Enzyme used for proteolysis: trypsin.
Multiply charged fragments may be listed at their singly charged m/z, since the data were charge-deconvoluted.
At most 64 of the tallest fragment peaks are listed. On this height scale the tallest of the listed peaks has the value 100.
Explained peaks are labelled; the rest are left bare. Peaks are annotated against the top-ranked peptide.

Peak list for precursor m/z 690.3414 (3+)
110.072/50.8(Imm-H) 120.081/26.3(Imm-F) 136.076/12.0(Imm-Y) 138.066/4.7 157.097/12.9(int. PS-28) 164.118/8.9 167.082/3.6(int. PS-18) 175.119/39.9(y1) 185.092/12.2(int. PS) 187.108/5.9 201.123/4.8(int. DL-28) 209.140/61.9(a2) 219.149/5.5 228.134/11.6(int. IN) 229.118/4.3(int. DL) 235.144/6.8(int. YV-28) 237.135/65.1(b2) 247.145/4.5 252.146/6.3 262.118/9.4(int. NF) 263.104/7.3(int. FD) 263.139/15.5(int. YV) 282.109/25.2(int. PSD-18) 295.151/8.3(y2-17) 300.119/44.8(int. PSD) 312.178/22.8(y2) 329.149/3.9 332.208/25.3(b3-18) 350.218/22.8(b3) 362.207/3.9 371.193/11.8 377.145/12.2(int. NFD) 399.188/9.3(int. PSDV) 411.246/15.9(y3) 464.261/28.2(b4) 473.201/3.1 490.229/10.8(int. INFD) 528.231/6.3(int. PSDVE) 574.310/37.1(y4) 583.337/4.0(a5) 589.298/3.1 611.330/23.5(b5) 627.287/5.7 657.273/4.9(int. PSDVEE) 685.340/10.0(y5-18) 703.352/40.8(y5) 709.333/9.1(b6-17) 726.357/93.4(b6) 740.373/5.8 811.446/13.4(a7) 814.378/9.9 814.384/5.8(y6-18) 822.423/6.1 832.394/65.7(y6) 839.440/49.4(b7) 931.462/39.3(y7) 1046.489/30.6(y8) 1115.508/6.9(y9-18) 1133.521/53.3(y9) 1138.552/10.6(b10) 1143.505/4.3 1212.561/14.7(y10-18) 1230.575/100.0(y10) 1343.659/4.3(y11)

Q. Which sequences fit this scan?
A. HVINFDLPSDVEEYVHR, probability 99%

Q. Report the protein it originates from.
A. RNA helicase (LOC118262446, A0A9R0EEX5, Spodoptera frugiperda), residues 592 to 608; number of other genes with the same peptide: 1.

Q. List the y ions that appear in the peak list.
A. y1, y2, y3, y4, y5, y6, y7, y8, y9, y10 and y11.

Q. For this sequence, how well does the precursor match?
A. m/z calculated: 690.3411. Resulting error: +0.5 ppm.

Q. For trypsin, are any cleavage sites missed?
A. None were missed.